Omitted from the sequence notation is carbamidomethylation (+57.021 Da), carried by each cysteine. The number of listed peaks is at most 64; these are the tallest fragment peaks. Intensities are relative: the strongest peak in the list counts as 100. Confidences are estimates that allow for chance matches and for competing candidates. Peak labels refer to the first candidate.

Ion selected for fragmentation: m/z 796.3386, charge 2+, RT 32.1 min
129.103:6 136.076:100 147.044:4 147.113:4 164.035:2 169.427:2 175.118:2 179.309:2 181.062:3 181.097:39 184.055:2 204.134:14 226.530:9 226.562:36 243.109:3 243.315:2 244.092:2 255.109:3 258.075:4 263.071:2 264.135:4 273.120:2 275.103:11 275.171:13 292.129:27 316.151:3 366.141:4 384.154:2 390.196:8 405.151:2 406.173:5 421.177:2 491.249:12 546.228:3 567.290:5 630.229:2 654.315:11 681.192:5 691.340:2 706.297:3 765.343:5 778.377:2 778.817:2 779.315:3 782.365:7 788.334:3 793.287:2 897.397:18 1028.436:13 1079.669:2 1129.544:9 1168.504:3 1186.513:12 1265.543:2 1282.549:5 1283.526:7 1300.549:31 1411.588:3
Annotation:
ion	m/z
y1	147.11
y2	204.13
y3	275.17
y4	390.20
y5	491.25
y6	654.32
y7	782.37
y8	897.40
y9	1028.44
y11	1186.51
y12	1300.55
b2	292.13
b3	406.17
y1-H2O	129.10
y7-NH3	765.34
y11-H2O	1168.50
y12-H2O	1282.55
y12-NH3	1283.53
y13-NH3	1411.59
y13-NH3++	706.30
b2-NH3	275.10
b5-H2O	546.23
b7-NH3	793.29
a2	264.14
internal QN	243.11
internal DQ	244.09
internal NGT-H2O	255.11
internal NGT	273.12
imm Y	136.08
Sequence: YQNGTMDQYTDAGK
Estimated confidence: 99%
Mods: none
Chemical formula: C66H98N18O26S
Precursor error: +0.4 ppm
Share of listed intensity explained: 68%
Cleavages seen: 11 of 13
Protein match: Zn-dependent protease-like protein (Ferpe_1908, H9UEL4)
Protein positions: 35-48
Neutral mass: 1590.663 Da
Order not shown by the fragments: Y1-Q2, G4-T5

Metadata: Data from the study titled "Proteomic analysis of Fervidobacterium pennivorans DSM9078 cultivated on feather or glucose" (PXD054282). The sample comes from Fervidobacterium pennivorans DSM 9078. The sample: strain: DSM 9078; genome: CP003260. The enzyme used for digestion was trypsin. Acquired on Orbitrap Exploris 480.